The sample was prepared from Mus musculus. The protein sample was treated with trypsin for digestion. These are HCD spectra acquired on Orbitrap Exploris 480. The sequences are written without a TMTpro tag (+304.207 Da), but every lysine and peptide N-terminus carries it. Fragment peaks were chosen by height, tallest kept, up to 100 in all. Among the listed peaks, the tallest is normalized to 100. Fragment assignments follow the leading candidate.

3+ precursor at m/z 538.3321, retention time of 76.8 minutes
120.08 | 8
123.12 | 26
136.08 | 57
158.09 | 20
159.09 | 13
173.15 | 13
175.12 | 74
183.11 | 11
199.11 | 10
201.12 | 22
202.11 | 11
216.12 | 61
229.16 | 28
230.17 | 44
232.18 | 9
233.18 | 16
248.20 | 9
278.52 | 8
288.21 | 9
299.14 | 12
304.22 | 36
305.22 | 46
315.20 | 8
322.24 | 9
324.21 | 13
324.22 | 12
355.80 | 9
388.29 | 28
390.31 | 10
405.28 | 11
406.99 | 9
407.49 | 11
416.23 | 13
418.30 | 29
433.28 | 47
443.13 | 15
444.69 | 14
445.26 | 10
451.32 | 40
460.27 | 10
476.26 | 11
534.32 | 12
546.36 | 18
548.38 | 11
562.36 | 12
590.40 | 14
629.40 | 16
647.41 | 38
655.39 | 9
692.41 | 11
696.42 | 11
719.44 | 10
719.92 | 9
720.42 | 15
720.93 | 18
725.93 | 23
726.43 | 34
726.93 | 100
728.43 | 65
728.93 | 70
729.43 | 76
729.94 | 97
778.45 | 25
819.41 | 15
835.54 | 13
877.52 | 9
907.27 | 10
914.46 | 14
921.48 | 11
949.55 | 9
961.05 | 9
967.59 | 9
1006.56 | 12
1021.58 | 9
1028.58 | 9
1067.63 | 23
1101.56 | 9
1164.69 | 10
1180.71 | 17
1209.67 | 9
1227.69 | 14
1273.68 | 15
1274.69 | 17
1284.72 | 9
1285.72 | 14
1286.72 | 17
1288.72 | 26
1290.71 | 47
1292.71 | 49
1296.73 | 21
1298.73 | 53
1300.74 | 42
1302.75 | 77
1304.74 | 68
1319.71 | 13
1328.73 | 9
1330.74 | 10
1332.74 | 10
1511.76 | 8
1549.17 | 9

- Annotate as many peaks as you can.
  175.12 [y1 +R], 304.22 [y2²⁺ +K], 835.54 [y4 +VE], 1067.63 [y6 +TM], 534.32 [y6²⁺], 1180.71 [y7 +L], 433.28 [b1 +Q], 546.36 [b2 +L], 647.41 [b3 +T], 778.45 [b4 +M], 877.52 [b5 +V], 1006.56 [b6 +E], 158.09 [y1-NH3], 590.40 [y2-NH3], 719.44 [y3-NH3], 949.55 [y5-NH3], 629.40 [b3-H2O], 405.28 [a1], 305.22 [intact tag]

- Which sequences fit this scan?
    QLTMVEKR: secure, 99%